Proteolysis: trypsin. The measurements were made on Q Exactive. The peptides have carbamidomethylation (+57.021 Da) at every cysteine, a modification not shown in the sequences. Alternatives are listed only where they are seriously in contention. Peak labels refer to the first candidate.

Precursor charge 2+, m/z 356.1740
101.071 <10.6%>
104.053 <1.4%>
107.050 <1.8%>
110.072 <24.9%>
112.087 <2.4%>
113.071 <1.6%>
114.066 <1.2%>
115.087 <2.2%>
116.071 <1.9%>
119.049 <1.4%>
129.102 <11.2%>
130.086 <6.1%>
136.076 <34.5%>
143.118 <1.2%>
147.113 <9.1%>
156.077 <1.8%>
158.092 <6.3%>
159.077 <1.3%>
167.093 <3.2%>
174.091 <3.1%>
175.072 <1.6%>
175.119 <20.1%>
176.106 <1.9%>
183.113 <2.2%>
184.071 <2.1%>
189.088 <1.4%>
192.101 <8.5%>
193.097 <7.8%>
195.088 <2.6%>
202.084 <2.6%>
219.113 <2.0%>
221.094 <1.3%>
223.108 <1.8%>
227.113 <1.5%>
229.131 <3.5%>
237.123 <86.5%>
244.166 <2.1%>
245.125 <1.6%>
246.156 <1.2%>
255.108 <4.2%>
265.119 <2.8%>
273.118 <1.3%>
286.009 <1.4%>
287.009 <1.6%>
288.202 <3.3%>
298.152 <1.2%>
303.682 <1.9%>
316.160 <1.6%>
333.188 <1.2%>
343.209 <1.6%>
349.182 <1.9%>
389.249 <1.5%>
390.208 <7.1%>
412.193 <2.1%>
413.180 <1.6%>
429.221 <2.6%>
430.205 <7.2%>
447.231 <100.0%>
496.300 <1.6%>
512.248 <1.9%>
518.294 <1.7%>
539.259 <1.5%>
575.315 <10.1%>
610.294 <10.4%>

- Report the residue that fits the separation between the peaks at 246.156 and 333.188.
  Gap: 87.032 | Match: serine (S) | Residue mass: 87.032

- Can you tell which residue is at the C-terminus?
  The residue is arginine (R).

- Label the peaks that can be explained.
  175.12 y1 +R, 246.16 y2 +A, 333.19 y3 +S, 390.21 y4 +G, 447.23 y5 +G, 610.29 y6 +Y, 265.12 b2 +TY, 158.09 y1-NH3, 229.13 y2-NH3, 316.16 y3-NH3, 429.22 y5-H2O, 430.21 y5-NH3, 237.12 a2, 159.08 int SA, 184.07 int GGS-H2O, 193.10 int YG-CO, 202.08 int GGS, 221.09 int YG, 273.12 int GGSA, 112.09 immonium R-NH3, 136.08 immonium Y

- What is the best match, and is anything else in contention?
  TYGGSAR [99%]

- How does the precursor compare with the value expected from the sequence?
  Compared with the calculated m/z (356.1747), the error amounts to -1.8 ppm.